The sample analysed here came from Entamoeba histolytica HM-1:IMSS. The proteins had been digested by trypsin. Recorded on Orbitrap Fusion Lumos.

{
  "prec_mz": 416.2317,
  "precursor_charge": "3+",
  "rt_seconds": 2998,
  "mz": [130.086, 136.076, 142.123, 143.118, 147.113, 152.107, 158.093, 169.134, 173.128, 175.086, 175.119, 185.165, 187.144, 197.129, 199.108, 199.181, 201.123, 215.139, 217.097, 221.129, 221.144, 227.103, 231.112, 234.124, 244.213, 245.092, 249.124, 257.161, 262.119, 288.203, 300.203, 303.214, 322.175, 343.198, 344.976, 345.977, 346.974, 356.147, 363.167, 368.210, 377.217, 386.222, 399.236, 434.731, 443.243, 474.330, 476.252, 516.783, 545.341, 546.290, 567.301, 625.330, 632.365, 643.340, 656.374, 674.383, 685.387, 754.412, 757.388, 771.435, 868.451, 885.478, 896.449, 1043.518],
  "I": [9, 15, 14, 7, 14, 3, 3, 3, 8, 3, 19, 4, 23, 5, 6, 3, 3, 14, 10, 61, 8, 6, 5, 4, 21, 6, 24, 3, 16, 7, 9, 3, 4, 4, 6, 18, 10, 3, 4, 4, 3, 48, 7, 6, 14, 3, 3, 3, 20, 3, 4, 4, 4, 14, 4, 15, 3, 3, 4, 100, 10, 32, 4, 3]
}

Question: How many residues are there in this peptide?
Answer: Length: 10 residues.

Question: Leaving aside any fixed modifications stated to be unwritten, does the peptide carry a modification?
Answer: No, nothing to report.

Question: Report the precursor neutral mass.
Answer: The neutral mass is 1245.673 Da, from (m/z − 1.00728) × 3.

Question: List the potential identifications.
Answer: {"ITFNPEEIRK": "99%"}

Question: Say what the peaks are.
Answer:
m/z 130.086: y1-NH3
m/z 147.113: y1
m/z 187.144: a2
m/z 197.129: b2-H2O
m/z 199.108: internal PE-CO
m/z 215.139: b2
m/z 221.129: internal TF-CO
m/z 227.103: internal PE
m/z 231.112: internal TF-H2O
m/z 234.124: internal FN-CO
m/z 249.124: internal TF
m/z 262.119: internal FN
m/z 303.214: y2
m/z 356.147: internal PEE
m/z 363.167: internal TFN
m/z 377.217: y6-H2O 2+
m/z 386.222: y6 2+
m/z 399.236: internal EIR
m/z 434.731: y7-NH3 2+
m/z 443.243: y7 2+
m/z 476.252: b4
m/z 516.783: y8 2+
m/z 545.341: y4
m/z 567.301: y9 2+
m/z 625.330: internal PEEIR
m/z 656.374: y5-H2O
m/z 674.383: y5
m/z 754.412: y6-NH3
m/z 771.435: y6
m/z 868.451: y7-NH3
m/z 885.478: y7